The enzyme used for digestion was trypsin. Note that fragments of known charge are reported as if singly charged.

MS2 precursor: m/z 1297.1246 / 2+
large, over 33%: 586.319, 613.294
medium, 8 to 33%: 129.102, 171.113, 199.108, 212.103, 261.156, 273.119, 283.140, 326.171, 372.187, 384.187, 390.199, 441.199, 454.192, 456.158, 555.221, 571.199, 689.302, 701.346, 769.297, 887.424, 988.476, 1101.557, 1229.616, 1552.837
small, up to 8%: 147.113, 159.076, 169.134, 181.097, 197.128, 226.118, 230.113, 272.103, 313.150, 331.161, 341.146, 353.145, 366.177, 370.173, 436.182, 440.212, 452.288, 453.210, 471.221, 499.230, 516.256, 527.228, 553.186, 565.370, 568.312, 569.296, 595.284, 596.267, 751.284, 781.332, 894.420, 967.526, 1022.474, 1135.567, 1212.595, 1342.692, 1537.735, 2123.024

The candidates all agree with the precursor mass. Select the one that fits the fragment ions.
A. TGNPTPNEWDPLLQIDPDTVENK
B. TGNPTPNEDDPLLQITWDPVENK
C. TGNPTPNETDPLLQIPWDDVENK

Result: B, TGNPTPNEDDPLLQITWDPVENK. How many b and y ions match? 8 for A, 16 for B and 8 for C.

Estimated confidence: 99%
Marked peaks: 586.319 y5+ | 571.199 int. PNEDD | 988.476 y8+ | 1552.837 y13+ | 261.156 y2+ | 701.346 y6+ | 273.119 b3+ | 390.199 y3+ | 372.187 y3-H2O+ | 212.103 int. NP | 1101.557 y9+ | 454.192 b5-NH3+ | 887.424 y7+ | 326.171 int. DPL | 199.108 int. PT | 441.199 int. DDPL | 129.102 y1-H2O+ | 1229.616 y10+ | 171.113 int. PT-CO | 1212.595 y10-NH3+ | 197.128 int. PV | 341.146 int. PNE | 1342.692 y11+ | 569.296 y5-NH3+ | 353.145 b4-NH3+ | 471.221 b5+ | 452.288 int. PLLQ | 169.134 int. PV-CO | 453.210 b5-H2O+ | 2123.024 y18+ | 159.076 b2+ | 147.113 y1+ | 568.312 y5-H2O+ | 565.370 int. PLLQI | 181.097 int. PT-H2O | 370.173 b4+ | 440.212 int. PVEN | 313.150 int. NPT